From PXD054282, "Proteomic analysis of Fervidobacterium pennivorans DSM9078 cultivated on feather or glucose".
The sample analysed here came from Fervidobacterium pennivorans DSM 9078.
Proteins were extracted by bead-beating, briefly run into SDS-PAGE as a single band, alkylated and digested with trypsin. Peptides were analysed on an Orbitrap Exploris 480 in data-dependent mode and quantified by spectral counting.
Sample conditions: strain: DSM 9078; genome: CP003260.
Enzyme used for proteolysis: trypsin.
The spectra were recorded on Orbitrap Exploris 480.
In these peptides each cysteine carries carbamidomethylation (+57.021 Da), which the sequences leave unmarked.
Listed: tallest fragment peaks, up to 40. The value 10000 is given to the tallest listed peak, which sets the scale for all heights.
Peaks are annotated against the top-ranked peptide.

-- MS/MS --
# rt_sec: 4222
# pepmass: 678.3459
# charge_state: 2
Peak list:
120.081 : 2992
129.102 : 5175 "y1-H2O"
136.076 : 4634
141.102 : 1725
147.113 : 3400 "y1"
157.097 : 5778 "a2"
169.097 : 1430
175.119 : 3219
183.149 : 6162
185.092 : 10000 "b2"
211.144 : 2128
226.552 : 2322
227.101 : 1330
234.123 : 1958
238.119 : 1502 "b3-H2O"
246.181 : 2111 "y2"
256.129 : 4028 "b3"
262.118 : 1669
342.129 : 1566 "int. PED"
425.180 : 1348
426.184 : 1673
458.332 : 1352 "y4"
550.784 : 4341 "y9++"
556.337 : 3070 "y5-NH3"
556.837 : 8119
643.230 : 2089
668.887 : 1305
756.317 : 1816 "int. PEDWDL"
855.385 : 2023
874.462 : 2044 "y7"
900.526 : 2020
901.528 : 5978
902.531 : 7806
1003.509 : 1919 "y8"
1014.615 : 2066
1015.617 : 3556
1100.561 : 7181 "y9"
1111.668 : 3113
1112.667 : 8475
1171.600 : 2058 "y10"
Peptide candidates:
#1 SPAPEDWDLVVK (confidence 99%)
Calculated monoisotopic mass: 1354.6769 Da
Precursor mass error: +0.3 ppm
Explained intensity: 42%
Bond coverage: 7 of 11
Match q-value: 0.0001
Protein: Acetyltransferase (Ferpe_0900, H9UBW9)
Protein positions: 225-236
Species: Fervidobacterium pennivorans
Measured neutral mass: 1354.677 Da
Order not fixed by the main ion series: S1-P2, D6-D8, L9-V10